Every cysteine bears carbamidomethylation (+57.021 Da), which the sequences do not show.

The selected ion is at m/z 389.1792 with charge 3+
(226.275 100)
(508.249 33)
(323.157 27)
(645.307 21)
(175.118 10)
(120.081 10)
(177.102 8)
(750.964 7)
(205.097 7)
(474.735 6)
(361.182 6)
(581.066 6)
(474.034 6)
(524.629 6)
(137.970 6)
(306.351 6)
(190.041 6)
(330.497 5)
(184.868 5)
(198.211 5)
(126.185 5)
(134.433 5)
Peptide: GCGFVHFADR [0.99]
Modified residues: only the fixed ones
Theoretical neutral mass: 1164.5135 Da
Share of listed intensity explained: 38%
Cleavages seen: 5 of 9
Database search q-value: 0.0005
Species: Chlamydomonas reinhardtii
Observed mass: 1164.516 Da
Fragment matches:
(226.275 100) (?)
(508.249 33) (y4+)
(323.157 27) (y5++)
(645.307 21) (y5+)
(175.118 10) (y1+)
(120.081 10) (imm(F))
(177.102 8) (?)
(750.964 7) (?)
(205.097 7) (?)
(474.735 6) (y8++)
(361.182 6) (y3+)
(581.066 6) (?)
(474.034 6) (?)
(524.629 6) (?)
(137.970 6) (?)
(306.351 6) (?)
(190.041 6) (?)
(330.497 5) (?)
(184.868 5) (?)
(198.211 5) (?)
(126.185 5) (?)
(134.433 5) (?)

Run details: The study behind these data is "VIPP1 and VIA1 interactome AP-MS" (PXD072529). Species in the dataset: Synechocystis sp. PCC 6803 and Chlamydomonas reinhardtii. The sample: extract: co-immunoprecipitation eluate, in-gel trypsin digest. Proteins were digested with trypsin. The peptide ions were fragmented by HCD.